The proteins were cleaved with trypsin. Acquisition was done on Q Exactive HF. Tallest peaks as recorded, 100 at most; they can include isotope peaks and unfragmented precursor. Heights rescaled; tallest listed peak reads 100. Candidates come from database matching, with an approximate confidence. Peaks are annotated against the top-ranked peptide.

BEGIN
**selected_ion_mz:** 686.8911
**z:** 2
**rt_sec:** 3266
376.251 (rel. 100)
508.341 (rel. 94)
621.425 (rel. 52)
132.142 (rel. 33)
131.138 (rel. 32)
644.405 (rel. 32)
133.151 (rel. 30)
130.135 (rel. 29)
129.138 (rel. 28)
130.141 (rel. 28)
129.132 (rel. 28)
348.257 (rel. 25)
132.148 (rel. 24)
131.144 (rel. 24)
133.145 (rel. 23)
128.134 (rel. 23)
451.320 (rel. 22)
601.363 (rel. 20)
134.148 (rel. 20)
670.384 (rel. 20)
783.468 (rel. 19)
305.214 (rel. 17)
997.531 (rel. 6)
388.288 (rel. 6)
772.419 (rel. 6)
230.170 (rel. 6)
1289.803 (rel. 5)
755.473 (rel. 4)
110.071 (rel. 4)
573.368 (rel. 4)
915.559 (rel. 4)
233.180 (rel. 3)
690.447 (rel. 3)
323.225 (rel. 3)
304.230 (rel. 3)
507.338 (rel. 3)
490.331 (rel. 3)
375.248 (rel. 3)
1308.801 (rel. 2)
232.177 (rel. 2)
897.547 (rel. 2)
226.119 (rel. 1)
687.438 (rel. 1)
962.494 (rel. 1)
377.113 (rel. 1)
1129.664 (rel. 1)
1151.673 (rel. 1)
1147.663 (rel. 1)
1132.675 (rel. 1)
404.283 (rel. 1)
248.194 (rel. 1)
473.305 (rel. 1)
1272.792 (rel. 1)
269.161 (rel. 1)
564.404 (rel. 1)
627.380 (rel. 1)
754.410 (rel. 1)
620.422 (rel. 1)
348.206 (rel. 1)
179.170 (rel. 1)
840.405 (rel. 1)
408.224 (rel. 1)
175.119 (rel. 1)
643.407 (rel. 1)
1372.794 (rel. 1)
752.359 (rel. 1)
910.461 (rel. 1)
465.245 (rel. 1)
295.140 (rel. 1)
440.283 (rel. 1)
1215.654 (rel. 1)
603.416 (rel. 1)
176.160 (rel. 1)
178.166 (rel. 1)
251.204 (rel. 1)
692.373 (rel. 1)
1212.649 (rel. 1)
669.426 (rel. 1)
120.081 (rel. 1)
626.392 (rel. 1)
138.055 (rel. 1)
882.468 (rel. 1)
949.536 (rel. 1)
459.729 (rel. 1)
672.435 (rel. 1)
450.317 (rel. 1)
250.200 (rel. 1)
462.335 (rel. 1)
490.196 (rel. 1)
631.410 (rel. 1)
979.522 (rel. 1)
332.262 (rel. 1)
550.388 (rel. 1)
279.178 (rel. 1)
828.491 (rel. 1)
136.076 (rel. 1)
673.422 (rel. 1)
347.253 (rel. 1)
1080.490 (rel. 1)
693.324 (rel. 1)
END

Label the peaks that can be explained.
376.251 → b1
508.341 → y2
621.425 → y3
132.142 → reporter ion
131.138 → reporter ion
133.151 → reporter ion
130.135 → reporter ion
129.138 → reporter ion
130.141 → reporter ion
129.132 → reporter ion
348.257 → a1
132.148 → reporter ion
131.144 → reporter ion
133.145 → reporter ion
128.134 → reporter ion
451.320 → y1
601.363 → b3
134.148 → reporter ion
305.214 → cleaved tag
997.531 → y6
772.419 → y4
573.368 → a3
490.331 → y2-H2O
226.119 → int. PQ
377.113 → int. PQC[Trioxidation]
473.305 → b2
754.410 → y4-H2O
752.359 → b4
603.416 → y3-H2O
490.196 → int. PQC[Trioxidation]L

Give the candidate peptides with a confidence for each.
[TMTpro]-APQC[Trioxidation]LGK[TMTpro]
P(correct): 0.90